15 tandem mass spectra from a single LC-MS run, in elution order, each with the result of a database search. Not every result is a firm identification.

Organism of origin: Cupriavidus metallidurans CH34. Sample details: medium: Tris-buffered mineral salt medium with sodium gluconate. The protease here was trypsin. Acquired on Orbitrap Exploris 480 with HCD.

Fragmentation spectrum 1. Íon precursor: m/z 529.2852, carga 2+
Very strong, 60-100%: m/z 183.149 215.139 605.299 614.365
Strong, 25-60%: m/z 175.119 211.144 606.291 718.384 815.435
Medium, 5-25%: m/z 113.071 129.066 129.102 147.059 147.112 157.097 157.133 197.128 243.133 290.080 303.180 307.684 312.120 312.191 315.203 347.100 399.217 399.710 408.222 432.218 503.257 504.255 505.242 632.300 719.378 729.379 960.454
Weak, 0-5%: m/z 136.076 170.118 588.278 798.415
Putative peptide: EIPITSQNR, 99%
Peak assignments:
| m/z | ion |
|---|---|
| 175.119 | y1 |
| 504.255 | y4 |
| 605.299 | y5 |
| 718.384 | y6 |
| 815.435 | y7 |
| 408.222 | y7++ |
| 243.133 | b2 |
| 588.278 | y5-NH3 |
| 798.415 | y7-NH3 |
| 399.217 | y7-H2O++ |
| 399.710 | y7-NH3++ |
| 215.139 | a2 |
| 312.191 | a3 |
| 183.149 | internal IP-CO |
| 211.144 | internal IP |

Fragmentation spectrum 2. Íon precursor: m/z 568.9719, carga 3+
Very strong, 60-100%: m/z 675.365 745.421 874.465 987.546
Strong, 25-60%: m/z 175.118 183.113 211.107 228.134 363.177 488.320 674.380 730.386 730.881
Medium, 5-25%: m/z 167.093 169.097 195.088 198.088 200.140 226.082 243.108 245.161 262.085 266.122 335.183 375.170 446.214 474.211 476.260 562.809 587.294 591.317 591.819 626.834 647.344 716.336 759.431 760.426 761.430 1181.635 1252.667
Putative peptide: LNQPAGHLEAGESLIR, 99%
Peak assignments:
| m/z | ion |
|---|---|
| 175.118 | y1 |
| 488.320 | y4 |
| 674.380 | y6 |
| 745.421 | y7 |
| 874.465 | y8 |
| 987.546 | y9 |
| 562.809 | y10++ |
| 1181.635 | y11 |
| 591.317 | y11++ |
| 1252.667 | y12 |
| 626.834 | y12++ |
| 675.365 | y13++ |
| 228.134 | b2 |
| 730.386 | y14-H2O++ |
| 730.881 | y14-NH3++ |
| 211.107 | b2-NH3 |
| 200.140 | a2 |
| 167.093 | internal GH-CO |
| 169.097 | internal PA |
| 195.088 | internal GH |
| 243.108 | internal NQ |
| 363.177 | internal PAGH |
| 476.260 | internal PAGHL |
| 591.819 | y11++ isotope |

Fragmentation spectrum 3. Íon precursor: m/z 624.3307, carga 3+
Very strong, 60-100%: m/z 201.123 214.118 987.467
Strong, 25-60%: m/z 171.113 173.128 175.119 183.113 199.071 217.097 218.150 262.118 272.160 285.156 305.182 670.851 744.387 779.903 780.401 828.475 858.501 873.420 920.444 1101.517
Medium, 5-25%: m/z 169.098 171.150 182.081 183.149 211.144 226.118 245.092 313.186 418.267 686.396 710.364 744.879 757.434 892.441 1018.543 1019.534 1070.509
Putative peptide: GGVVAFSSGNHAQGIALSAK, 90%
Peak assignments:
| m/z | ion |
|---|---|
| 218.150 | y2 |
| 305.182 | y3 |
| 418.267 | y4 |
| 858.501 | y9 |
| 670.851 | y14++ |
| 744.387 | y15++ |
| 779.903 | y16++ |
| 214.118 | b3 |
| 313.186 | b4 |
| 201.123 | y2-NH3 |
| 272.160 | internal ALS |
| 780.401 | y16++ isotope |

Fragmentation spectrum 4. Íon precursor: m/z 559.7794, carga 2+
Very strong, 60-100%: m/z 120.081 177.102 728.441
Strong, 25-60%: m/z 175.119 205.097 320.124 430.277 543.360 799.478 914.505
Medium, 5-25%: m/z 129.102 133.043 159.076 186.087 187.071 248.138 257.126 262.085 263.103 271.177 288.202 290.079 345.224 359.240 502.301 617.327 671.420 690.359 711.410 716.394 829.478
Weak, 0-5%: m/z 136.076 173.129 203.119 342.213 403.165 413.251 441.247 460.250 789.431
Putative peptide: C(cam)EIVDVLDR, 90%
Peak assignments:
| m/z | ion |
|---|---|
| 175.119 | y1 |
| 502.301 | y4 |
| 617.327 | y5 |
| 716.394 | y6 |
| 829.478 | y7 |
| 290.079 | b2 |
| 403.165 | b3 |
| 133.043 | a1 |
| 262.085 | a2 |

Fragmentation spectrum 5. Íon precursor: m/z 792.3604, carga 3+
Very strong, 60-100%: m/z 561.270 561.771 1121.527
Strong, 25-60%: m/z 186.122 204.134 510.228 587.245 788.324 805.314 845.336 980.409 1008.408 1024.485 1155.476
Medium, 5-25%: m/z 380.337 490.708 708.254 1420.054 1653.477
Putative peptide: VDSHAYDGYFVPPNYDSMIGK, 90%
Peak assignments:
| m/z | ion |
|---|---|
| 204.134 | y2 |
| 1024.485 | y9 |
| 1121.527 | y10 |
| 561.270 | y10++ |
| 510.228 | b5 |
| 788.324 | b7 |
| 845.336 | b8 |
| 1008.408 | b9 |
| 1155.476 | b10 |
| 186.122 | y2-H2O |
| 980.409 | a9 |
| 587.245 | internal PPNYD |
| 561.771 | y10++ isotope |

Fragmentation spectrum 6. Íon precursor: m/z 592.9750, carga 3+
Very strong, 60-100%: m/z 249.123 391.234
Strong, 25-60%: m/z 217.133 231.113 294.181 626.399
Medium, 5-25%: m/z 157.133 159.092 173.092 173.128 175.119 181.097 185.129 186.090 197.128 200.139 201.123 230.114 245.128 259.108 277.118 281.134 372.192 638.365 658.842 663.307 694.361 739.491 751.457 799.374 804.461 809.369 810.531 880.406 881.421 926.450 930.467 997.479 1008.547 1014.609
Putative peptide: EFLAGGGHGFNVTVPFK, 90%
Peak assignments:
| m/z | ion |
|---|---|
| 294.181 | y2 |
| 391.234 | y3 |
| 804.461 | y7 |
| 1008.547 | y9 |
| 658.842 | y13++ |
| 694.361 | y14++ |
| 277.118 | b2 |
| 259.108 | b2-H2O |
| 372.192 | b3-H2O |
| 249.123 | a2 |
| 157.133 | internal LA-CO |
| 173.128 | internal VT-CO |
| 185.129 | internal LA |
| 197.128 | internal VP |
| 201.123 | internal VT |
| 217.133 | internal PF-CO |
| 245.128 | internal PF |

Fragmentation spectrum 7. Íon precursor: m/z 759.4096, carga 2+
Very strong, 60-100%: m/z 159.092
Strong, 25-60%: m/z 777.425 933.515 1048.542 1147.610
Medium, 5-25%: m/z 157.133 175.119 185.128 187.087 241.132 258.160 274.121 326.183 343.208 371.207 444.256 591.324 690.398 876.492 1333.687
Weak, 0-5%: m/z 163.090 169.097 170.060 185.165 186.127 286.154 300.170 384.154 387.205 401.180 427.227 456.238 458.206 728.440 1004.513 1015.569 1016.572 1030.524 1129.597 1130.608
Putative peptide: ALWVDGVSVFTPAR, 99%
Peak assignments:
| m/z | ion |
|---|---|
| 175.119 | y1 |
| 343.208 | y3 |
| 444.256 | y4 |
| 591.324 | y5 |
| 690.398 | y6 |
| 777.425 | y7 |
| 876.492 | y8 |
| 933.515 | y9 |
| 1048.542 | y10 |
| 1147.610 | y11 |
| 1333.687 | y12 |
| 185.128 | b2 |
| 371.207 | b3 |
| 326.183 | y3-NH3 |
| 427.227 | y4-NH3 |
| 1030.524 | y10-H2O |
| 1129.597 | y11-H2O |
| 157.133 | a2 |
| 169.097 | internal PA |
| 258.160 | internal WV-CO |
| 286.154 | internal WV |
| 300.170 | internal LW |
| 401.180 | internal WVD |
| 458.206 | internal WVDG |
| 159.092 | immonium W |
| 1130.608 | y11-H2O isotope |

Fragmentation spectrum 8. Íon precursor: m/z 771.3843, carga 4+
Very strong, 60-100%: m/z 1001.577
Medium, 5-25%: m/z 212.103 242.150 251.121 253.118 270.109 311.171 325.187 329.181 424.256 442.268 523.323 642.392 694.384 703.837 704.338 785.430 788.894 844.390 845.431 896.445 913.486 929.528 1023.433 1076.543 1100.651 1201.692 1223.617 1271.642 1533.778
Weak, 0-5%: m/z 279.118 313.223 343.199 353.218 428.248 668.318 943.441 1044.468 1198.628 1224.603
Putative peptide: FMSLQVISEDHYVPNVFYGAGTHTLTR, 60%
Peak assignments:
| m/z | ion |
|---|---|
| 785.430 | y7 |
| 913.486 | y9 |
| 1076.543 | y10 |
| 1223.617 | y11 |
| 1533.778 | y14 |
| 279.118 | b2 |
| 896.445 | y9-NH3 |
| 251.121 | a2 |
| 311.171 | internal VPN |
| 329.181 | internal SLQ |
| 428.248 | internal SLQV |
Looks chimeric with: GLAVTVPVYPGLLSR/2 at m/z 771.46, with b3 242.150, b5 442.268, y6 642.392, y9 1001.577, y10 1100.651, y11 1201.692

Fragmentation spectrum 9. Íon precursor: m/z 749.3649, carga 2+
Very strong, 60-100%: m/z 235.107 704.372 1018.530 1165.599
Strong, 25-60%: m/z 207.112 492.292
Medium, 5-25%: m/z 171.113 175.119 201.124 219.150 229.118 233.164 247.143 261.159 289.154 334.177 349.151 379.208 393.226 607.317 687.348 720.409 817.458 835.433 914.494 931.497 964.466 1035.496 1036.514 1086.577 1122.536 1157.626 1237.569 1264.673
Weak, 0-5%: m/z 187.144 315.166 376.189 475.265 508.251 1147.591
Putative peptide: LFDSAEDIVDAFR, 99%
Peak assignments:
| m/z | ion |
|---|---|
| 175.119 | y1 |
| 393.226 | y3 |
| 508.251 | y4 |
| 607.317 | y5 |
| 720.409 | y6 |
| 835.433 | y7 |
| 964.466 | y8 |
| 1035.496 | y9 |
| 1122.536 | y10 |
| 1237.569 | y11 |
| 261.159 | b2 |
| 376.189 | b3 |
| 233.164 | a2 |

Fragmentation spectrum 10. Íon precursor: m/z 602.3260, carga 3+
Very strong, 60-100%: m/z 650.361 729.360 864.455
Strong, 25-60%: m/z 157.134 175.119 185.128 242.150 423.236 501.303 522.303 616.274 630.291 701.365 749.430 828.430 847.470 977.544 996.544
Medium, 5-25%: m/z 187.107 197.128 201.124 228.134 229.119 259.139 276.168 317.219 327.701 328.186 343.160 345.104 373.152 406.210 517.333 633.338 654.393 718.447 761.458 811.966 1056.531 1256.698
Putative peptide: VPSGMSGIVIDVQVFTR, 99%
Peak assignments:
| m/z | ion |
|---|---|
| 175.119 | y1 |
| 276.168 | y2 |
| 423.236 | y3 |
| 522.303 | y4 |
| 650.361 | y5 |
| 749.430 | y6 |
| 864.455 | y7 |
| 977.544 | y8 |
| 197.128 | b2 |
| 616.274 | b7 |
| 729.360 | b8 |
| 828.430 | b9 |
| 1056.531 | b11 |
| 259.139 | y2-NH3 |
| 406.210 | y3-NH3 |
| 633.338 | y5-NH3 |
| 701.365 | a8 |
| 201.124 | internal ID-CO |
| 228.134 | internal VQ |
| 229.119 | internal ID |
| 328.186 | internal VID |
| 343.160 | internal DVQ |
| 373.152 | internal PSGM |

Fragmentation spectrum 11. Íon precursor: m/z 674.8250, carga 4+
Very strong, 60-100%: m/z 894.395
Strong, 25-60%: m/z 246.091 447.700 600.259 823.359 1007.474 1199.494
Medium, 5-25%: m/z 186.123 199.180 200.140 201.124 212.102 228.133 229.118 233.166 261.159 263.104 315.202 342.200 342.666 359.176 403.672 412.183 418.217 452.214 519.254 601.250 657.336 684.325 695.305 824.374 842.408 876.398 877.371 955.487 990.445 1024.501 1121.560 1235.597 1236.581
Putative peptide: MNLALFDLDHTLIPTDSDHEWGR, 60%
Peak assignments:
| m/z | ion |
|---|---|
| 418.217 | y3 |
| 684.325 | y5 |
| 342.666 | y5++ |
| 1199.494 | y10 |
| 600.259 | y10++ |
| 246.091 | b2 |
| 359.176 | b3 |

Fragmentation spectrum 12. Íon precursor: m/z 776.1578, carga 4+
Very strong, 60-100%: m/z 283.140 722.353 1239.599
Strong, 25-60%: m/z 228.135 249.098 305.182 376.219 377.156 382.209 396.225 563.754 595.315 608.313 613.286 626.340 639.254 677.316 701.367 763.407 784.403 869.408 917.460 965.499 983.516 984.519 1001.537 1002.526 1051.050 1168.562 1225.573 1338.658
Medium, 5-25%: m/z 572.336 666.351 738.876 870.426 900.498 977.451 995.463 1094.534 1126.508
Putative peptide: AKPGQLTFGTPGIGTSLHVAGELFNTMAGTK, 90%
Peak assignments:
| m/z | ion |
|---|---|
| 305.182 | y3 |
| 376.219 | y4 |
| 608.313 | y6 |
| 722.353 | y7 |
| 869.408 | y8 |
| 1168.562 | y11 |
| 1239.599 | y12 |
| 1338.658 | y13 |
| 917.460 | y18++ |
| 1002.526 | y20++ |
| 1051.050 | y21++ |
| 900.498 | b9 |
| 1001.537 | b10 |
| 1094.534 | y10-NH3 |
| 965.499 | y19-NH3++ |
| 983.516 | b10-H2O |
| 984.519 | b10-NH3 |
| 626.340 | b13-NH3++ |
| 228.135 | internal GIG |
| 283.140 | internal PGQ |
| 396.225 | internal PGQL |

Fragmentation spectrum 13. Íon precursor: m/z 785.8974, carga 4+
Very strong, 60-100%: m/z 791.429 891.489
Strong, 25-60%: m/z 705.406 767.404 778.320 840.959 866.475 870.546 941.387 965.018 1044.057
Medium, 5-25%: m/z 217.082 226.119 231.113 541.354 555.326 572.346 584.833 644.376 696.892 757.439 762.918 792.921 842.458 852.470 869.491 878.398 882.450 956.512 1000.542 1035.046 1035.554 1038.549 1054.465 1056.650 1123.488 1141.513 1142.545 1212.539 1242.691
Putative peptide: KMQM(ox)GGEYLSAFTVGDQLLWGAAEPLRR, 45% or KM(ox)QMGGEYLSAFTVGDQLLWGAAEPLRR, 45%
Peak assignments (best match):
| m/z | ion |
|---|---|
| 541.354 | y4 |
| 869.491 | y8 |
| 584.833 | y10++ |
| 705.406 | y12++ |
| 762.918 | y13++ |
| 791.429 | y14++ |
| 840.959 | y15++ |
| 891.489 | y16++ |
| 965.018 | y17++ |
| 1000.542 | y18++ |
| 1044.057 | y19++ |
| 778.320 | b7 |
| 941.387 | b8 |
| 1054.465 | b9 |
| 1141.513 | b10 |
| 1212.539 | b11 |
| 852.470 | y8-NH3 |
| 1038.549 | y9-NH3 |
| 696.892 | y12-NH3++ |
| 956.512 | y17-NH3++ |
| 1035.046 | y19-H2O++ |
| 1035.554 | y19-NH3++ |
| 1123.488 | b10-H2O |

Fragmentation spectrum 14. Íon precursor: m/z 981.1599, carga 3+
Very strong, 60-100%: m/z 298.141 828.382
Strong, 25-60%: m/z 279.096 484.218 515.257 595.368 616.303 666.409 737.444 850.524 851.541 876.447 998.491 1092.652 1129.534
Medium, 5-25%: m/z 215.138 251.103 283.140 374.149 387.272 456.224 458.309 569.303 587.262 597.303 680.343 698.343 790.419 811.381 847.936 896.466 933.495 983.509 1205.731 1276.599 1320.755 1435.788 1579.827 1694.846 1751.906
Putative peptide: VNC(cam)VNPVIGATGLLEQFMGLPDTPENR, 90%
Peak assignments:
| m/z | ion |
|---|---|
| 515.257 | y4 |
| 616.303 | y5 |
| 828.382 | y7 |
| 998.491 | y9 |
| 1129.534 | y10 |
| 1276.599 | y11 |
| 374.149 | b3 |
| 587.262 | b5 |
| 896.466 | b8 |

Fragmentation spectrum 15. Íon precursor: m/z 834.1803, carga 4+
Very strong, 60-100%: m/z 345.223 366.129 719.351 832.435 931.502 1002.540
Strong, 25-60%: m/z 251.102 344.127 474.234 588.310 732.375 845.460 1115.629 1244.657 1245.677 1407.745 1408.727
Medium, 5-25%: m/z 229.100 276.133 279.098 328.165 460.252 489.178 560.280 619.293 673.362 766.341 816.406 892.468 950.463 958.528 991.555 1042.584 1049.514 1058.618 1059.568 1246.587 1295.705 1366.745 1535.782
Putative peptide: VVTDMITVTGTENLLMAATLAEGETVLENAAR, 60%
Peak assignments:
| m/z | ion |
|---|---|
| 560.280 | y5 |
| 673.362 | y6 |
| 1002.540 | y9 |